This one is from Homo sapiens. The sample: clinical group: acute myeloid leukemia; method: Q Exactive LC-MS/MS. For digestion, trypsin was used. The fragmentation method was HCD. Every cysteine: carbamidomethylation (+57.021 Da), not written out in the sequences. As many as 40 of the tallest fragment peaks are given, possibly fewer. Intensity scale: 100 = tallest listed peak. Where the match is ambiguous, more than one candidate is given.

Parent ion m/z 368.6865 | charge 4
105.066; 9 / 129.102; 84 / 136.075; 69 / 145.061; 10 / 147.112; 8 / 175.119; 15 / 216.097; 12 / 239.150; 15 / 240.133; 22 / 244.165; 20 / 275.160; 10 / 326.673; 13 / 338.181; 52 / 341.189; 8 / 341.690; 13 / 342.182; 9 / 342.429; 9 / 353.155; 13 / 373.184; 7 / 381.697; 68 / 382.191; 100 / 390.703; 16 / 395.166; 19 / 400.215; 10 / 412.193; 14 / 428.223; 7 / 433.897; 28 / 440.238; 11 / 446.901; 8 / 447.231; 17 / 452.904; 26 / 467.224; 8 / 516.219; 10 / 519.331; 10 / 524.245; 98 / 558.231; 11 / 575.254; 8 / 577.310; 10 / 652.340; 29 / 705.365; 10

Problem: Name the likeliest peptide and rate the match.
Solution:
  DGTRYVQKGEYR - almost certain, 99%

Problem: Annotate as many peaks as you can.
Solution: 136.08 [imm Y]; 145.06 [a2]; 175.12 [y1]; 326.67 [y5++]; 338.18 [y2]; 381.70 [y6-H2O++]; 382.19 [y6-NH3++]; 390.70 [y6++]; 400.22 [y9+++]; 412.19 [b4-H2O]; 433.90 [y10+++]; 440.24 [y7++]; 452.90 [y11+++]; 467.22 [y3]; 524.25 [y4]; 575.25 [b5-H2O]; 652.34 [y5]

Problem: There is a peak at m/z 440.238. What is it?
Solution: m/z 440.238 is identified as y7++, representing the last 7 residues (VQKGEYR), charge 2+.

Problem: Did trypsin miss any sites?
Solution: 2 (after R4 and K8).

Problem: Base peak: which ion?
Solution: m/z 382.191 = y6-NH3++; the last 6 residues (QKGEYR), charge 2+ after loss of ammonia.